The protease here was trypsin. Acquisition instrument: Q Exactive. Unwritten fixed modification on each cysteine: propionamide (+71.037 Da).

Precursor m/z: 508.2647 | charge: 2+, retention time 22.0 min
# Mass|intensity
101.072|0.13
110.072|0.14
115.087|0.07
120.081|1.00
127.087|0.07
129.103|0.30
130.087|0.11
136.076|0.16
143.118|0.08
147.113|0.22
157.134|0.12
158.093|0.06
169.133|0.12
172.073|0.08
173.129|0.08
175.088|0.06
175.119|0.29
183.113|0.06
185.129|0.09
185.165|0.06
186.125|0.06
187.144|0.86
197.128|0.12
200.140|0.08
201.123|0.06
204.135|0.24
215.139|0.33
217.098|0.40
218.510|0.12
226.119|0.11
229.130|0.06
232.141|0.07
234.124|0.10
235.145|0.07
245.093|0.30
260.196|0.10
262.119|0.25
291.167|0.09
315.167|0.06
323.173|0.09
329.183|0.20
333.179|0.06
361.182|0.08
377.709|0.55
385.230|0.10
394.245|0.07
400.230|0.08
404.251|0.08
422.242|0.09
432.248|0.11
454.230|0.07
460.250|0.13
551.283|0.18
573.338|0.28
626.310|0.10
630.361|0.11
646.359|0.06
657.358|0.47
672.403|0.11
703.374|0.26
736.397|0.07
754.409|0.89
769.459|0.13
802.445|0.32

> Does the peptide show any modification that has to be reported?
No, there is none to report.

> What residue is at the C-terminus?
The residue is lysine (K).

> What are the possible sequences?
FNPPQVEGK, 99%

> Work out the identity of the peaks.
120.081 is imm(F); 754.409 is y7; 377.709 is y7++; 657.358 is y6; 245.093 is b2-NH3; 129.103 is y1-H2O; 262.119 is b2; 204.135 is y2; 147.113 is y1; 329.183 is y6++; 551.283 is int(PPQVE); 101.072 is imm(Q); 226.119 is int(PQ); 130.087 is y1-NH3; 432.248 is y4; 234.124 is a2; 422.242 is int(PPQV); 323.173 is int(PPQ); 454.230 is int(PQVE); 736.397 is y7-H2O; 186.125 is y2-H2O; 315.167 is y3-H2O; 333.179 is y3